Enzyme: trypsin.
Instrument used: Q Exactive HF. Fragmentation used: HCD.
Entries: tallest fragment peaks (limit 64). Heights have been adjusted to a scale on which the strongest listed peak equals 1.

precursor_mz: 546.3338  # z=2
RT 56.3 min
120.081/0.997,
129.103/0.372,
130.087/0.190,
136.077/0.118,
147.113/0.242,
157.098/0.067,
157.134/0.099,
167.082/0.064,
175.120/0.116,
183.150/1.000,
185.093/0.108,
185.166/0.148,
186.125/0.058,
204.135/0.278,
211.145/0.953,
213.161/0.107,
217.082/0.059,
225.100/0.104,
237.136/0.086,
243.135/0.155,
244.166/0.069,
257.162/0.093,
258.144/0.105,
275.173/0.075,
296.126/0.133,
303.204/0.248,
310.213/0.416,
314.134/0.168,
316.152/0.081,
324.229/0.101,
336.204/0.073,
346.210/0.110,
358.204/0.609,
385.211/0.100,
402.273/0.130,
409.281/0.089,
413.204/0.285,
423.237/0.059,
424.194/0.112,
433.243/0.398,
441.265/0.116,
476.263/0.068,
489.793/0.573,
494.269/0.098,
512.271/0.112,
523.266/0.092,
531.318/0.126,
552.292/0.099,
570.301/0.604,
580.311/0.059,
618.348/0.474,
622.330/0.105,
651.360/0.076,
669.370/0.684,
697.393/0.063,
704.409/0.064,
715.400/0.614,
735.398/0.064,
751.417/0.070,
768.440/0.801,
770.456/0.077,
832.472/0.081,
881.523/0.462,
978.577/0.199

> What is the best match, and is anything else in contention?
IPLVVHSAQK (0.99)

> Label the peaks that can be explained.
[(129.10, "y1-H2O"), (130.09, "y1-NH3"), (147.11, "y1"), (183.15, "a2"), (185.17, "internal-LV-CO"), (211.15, "b2"), (213.16, "internal-LV"), (225.10, "internal-HS"), (237.14, "internal-VH"), (257.16, "y2-H2O"), (258.14, "y2-NH3"), (275.17, "y2"), (310.21, "internal-PLV"), (324.23, "b3"), (336.20, "internal-VVH"), (346.21, "y3"), (409.28, "internal-PLVV"), (423.24, "internal-VVHS"), (424.19, "internal-HSAQ"), (433.24, "y4"), (441.27, "y8²⁺"), (489.79, "y9²⁺"), (552.29, "y5-H2O"), (570.30, "y5"), (651.36, "y6-H2O"), (669.37, "y6"), (751.42, "y7-NH3"), (768.44, "y7"), (881.52, "y8"), (978.58, "y9")]

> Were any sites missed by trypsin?
Missed cleavages: none.

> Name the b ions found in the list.
b2 and b3.

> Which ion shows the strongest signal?
The ion observed at m/z 183.150 is a2. It represents the first 2 residues (IP), charge 1+, minus CO.

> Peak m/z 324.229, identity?
m/z 324.229 = b3; the first 3 residues (IPL), charge 1+.